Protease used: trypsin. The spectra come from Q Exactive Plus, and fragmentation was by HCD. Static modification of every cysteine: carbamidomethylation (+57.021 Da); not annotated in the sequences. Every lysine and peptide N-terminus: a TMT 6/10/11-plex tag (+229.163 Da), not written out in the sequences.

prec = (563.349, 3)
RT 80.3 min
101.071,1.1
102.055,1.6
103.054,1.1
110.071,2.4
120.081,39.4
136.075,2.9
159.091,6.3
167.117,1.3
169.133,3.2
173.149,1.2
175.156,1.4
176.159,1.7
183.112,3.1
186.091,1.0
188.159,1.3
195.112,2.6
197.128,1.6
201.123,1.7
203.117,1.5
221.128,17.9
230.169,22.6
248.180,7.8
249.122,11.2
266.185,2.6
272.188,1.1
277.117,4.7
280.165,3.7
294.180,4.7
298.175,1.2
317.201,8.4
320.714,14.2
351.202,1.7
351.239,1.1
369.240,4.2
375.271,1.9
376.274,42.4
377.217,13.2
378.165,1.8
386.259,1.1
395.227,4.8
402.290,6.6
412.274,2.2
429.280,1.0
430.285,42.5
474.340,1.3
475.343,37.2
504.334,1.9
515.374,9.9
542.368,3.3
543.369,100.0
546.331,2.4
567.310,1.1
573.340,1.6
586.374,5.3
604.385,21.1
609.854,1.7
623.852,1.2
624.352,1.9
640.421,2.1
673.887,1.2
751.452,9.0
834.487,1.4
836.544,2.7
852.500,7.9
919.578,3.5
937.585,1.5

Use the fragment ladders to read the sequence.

With m/z 563.349 and charge 3+, the precursor has a neutral mass of 1687.025 Da.

y ions, from the C-terminus, starting at water plus a proton (19.018):
y1 376.274: +357.256 = K(+229.16)
y2 475.343: +99.069 = V
y3 604.385: +129.042 = E
y4 751.452: +147.067 = F
y5 852.500: +101.048 = T
The whole peptide (MH+) lies 835.53 above the last y ion, matching a stretch of undetermined residues

The b series is read from the N-terminus and starts from a proton (1.007):
b1 317.201: +316.194 = S with the terminal +229.16
b2 430.285: +113.084 = L/I
b3 543.369: +113.084 = L/I
b4 640.421: +97.052 = P
b6 836.544: +196.123 = a gap consistent with P + V
b7 937.585: +101.041 = T

That gives SLLP{196.123}TFEVK; these steps do not settle the rest. L = Leu or Ile.

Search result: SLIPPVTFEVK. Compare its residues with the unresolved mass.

196.123: PV, 196.121 by calculation
Total: 1687.033 Da calculated, 1687.025 Da from the precursor.

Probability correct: 0.99
Annotated peaks: 102.06 = imm(E); 120.08 = imm(F); 167.12 = internal-PP-CO; 169.13 = internal-PV-CO; 183.11 = internal-VT-H2O; 195.11 = internal-PP; 197.13 = internal-PV; 201.12 = internal-VT; 221.13 = internal-TF-CO; 230.17 = whole tag; 249.12 = internal-TF; 277.12 = internal-FE; 280.17 = internal-PVT-H2O; 294.18 = y(3)-NH3++; 298.18 = internal-PVT; 317.20 = b(1)+; 376.27 = y(1)+; 378.17 = internal-TFE; 395.23 = internal-PPVT; 402.29 = a(2)+; 412.27 = b(2)-H2O+; 430.29 = b(2)+; 475.34 = y(2)+; 515.37 = a(3)+; 543.37 = b(3)+; 573.34 = y(8)++; 586.37 = y(3)-H2O+; 604.39 = y(3)+; 640.42 = b(4)+; 751.45 = y(4)+; 834.49 = y(5)-H2O+; 836.54 = b(6)+; 852.50 = y(5)+; 919.58 = b(7)-H2O+; 937.59 = b(7)+